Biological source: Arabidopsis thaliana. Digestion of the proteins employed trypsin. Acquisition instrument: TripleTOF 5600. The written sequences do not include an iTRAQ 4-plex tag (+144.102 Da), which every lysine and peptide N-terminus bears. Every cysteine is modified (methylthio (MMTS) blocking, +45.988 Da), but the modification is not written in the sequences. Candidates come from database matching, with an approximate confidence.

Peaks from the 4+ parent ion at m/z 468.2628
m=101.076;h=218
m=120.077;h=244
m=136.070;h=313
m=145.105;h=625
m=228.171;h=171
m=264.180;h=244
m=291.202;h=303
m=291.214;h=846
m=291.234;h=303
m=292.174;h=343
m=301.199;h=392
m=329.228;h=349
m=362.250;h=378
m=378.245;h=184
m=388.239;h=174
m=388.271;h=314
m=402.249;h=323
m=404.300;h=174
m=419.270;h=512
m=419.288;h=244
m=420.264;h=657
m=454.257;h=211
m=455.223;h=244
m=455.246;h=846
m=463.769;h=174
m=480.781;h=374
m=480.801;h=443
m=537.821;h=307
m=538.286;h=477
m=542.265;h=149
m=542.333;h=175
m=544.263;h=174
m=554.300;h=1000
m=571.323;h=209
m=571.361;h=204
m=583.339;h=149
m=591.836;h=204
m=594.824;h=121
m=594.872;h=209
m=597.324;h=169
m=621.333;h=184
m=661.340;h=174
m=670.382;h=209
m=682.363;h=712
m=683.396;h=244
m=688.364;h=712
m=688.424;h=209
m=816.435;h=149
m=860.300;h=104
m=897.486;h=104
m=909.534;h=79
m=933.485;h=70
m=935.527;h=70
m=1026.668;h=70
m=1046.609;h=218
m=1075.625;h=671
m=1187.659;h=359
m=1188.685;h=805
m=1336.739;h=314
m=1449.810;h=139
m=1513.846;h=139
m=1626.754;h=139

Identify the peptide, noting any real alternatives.
FYVQIDKPGDGAK
Est. probability: 99%

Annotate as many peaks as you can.
291.214 y1+ +K; 362.250 y2+ +A; 419.270 y3+ +G; 688.364 y6+ +PGD; 480.781 y7++ +K; 1188.685 y9+ +ID; 292.174 b1+ +F; 455.246 b2+ +Y; 554.300 b3+ +V; 682.363 b4+ +Q; 591.836 b7++ +IDK; 1336.739 b9+ +PG; 402.249 y3-NH3+; 583.339 b7-NH3++; 264.180 a1+; 463.769 precursor-H2O++++; 120.077 F immonium

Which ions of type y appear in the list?
y1, y2, y3, y6, y7 and y9.

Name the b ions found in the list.
b1, b2, b3, b4, b7 and b9.

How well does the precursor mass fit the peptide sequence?
The computed m/z is 468.2663; the error is therefore -7.5 ppm.

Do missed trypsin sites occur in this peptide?
No missed cleavages.